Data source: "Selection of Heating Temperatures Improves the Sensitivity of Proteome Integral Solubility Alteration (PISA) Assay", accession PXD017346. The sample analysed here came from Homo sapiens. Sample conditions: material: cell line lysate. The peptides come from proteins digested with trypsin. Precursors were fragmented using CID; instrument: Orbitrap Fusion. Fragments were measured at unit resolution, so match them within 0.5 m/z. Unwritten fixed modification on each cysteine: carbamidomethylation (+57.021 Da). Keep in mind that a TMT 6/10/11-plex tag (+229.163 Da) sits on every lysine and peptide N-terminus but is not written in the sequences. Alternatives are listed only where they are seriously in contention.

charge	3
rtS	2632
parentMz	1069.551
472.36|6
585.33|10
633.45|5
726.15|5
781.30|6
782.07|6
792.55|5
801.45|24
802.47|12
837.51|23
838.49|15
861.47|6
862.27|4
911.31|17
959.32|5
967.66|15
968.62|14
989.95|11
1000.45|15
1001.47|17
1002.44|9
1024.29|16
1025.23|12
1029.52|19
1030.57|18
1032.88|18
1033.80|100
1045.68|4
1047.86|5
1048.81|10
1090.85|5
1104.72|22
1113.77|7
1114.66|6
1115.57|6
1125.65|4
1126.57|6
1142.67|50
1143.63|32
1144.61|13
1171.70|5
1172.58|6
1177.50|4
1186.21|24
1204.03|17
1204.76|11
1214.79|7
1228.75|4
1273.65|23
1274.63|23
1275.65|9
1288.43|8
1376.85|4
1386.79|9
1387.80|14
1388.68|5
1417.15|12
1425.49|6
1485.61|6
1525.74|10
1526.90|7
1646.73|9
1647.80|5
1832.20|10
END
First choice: EILTDNNIPHGQCVICLYGFQEK, 0.99
Modified residues: only the fixed ones
Cleavages seen: 14 of 22
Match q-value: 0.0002
Order not fixed by the main ion series: E1-I2, T4-D5, P9-H10, G11-Q12, G19-F20, Q21-K23
Annotated peaks: y3 at 633.45, y5 at 837.51, y6 at 1000.45, y7 at 1113.77, y8 at 1273.65, y9 at 1386.79, y15(2+) at 1032.88, y18(2+) at 1204.03, b2 at 472.36, b3 at 585.33, b5 at 801.45, b7 at 1029.52, b8 at 1142.67, b10 at 1376.85, b12(2+) at 781.30, b13(2+) at 861.47, b14(2+) at 911.31, b15(2+) at 967.66, b8-NH3 at 1125.65, a7 at 1001.47, b5 13C at 802.47, y5 13C at 838.49, b8 13C at 1143.63, y8 13C at 1274.63